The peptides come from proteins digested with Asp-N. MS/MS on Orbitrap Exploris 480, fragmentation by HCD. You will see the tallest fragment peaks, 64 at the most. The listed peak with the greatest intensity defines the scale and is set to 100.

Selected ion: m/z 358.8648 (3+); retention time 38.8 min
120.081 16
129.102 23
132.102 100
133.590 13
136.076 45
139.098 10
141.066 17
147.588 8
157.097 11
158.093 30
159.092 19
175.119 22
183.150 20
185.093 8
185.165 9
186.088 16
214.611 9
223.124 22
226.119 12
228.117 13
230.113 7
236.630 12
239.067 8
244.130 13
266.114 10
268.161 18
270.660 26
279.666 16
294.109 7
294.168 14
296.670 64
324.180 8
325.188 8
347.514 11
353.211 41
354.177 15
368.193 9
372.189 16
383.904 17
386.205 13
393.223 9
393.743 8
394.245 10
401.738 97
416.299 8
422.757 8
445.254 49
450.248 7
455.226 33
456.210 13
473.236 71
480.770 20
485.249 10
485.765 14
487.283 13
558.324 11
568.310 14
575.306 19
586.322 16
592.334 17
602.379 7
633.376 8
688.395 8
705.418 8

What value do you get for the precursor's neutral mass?
First m/z − 1.00728, then × 3: 1073.573 Da.

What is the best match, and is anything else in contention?
NASPIGGFRR
Confidence: 99%
Other candidates: n/a

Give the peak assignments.
mz,ion
120.081,imm(F)
158.093,a_2
175.119,y_1
186.088,b_2
268.161,y_4++
296.670,y_5++
325.188,PIGG internal
353.211,y_6++
393.223,y_7-NH3++
401.738,y_7++
445.254,y_8++
480.770,y_9++
575.306,y_5-NH3
592.334,y_5
688.395,y_6-NH3
705.418,y_6

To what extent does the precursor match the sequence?
The calculated m/z is 358.8650, so the error is -0.4 ppm.

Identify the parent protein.
Eukaryotic translation initiation factor 4 gamma 3 isoform X1 (LOC113495640, A0A7E5VPR5), residues 1273 to 1282.